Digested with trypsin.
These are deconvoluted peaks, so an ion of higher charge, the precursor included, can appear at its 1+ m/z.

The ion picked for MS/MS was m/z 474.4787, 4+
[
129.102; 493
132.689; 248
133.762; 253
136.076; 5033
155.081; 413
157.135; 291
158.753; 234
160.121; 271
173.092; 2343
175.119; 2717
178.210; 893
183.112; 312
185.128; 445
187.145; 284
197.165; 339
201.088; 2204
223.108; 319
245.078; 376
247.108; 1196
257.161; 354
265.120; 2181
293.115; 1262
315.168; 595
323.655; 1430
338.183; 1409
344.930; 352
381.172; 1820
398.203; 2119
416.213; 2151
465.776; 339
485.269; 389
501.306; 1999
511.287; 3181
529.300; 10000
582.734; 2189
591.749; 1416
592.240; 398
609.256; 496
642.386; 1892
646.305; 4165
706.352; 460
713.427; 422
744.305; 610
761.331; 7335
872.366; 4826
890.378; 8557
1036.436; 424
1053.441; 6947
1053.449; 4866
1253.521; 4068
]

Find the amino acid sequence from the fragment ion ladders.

Precursor at m/z 474.4787 and 4+, hence neutral mass 1893.886 Da.

y series, reading in from the C-terminus, initial value water plus a proton (19.018):
y1 175.119: +156.101 = R
y2 338.183: +163.064 = Y
y? 646.305: +308.122 = residues not identified by this step
y? 761.331: +115.026 = D
y? 890.378: +129.047 = E
y? 1053.441: +163.063 = Y
y? 1253.521: +200.080 = a gap that could be A + E
How far from the last y ion to MH+? 641.37 = residues not identified by this step

Reading from the N-terminal end, the b series starts at a proton (1.007):
b? 315.168: +314.161 = a gap that could be K + W
b? 416.213: +101.045 = T
b? 529.300: +113.087 = L/I
b? 642.386: +113.086 = L/I
b? 713.427: +71.041 = A

Across the two ladders, b 713.427 to the complement of y 1053.441: 129.03 = E

Together the steps give (314.161 Da)TLLAEYED(308.122 Da)YR, with each open stretch written as its mass. Any L could be I.

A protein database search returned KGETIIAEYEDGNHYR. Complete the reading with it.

- KGE: calculated 314.159, observed 314.161
- GNH: calculated 308.123, observed 308.122
Peptide mass: 1893.886 Da (calculated).

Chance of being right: 99%
Fragment annotation: {"136.076": "immonium Y", "157.135": "internal IA-CO", "173.092": "internal AE-CO", "175.119": "y1", "185.128": "internal IA", "201.088": "internal AE", "245.078": "internal ED", "265.120": "internal EY-CO", "293.115": "internal EY", "315.168": "b3", "323.655": "y5++", "338.183": "y2", "381.172": "y6++", "398.203": "b4-H2O", "416.213": "b4", "501.306": "a5", "511.287": "b5-H2O", "529.300": "b5", "582.734": "y9-H2O++", "591.749": "y9++", "642.386": "b6", "646.305": "y5", "713.427": "b7", "744.305": "y6-NH3", "761.331": "y6", "872.366": "y7-H2O", "890.378": "y7", "1053.441": "y8", "1253.521": "y10"}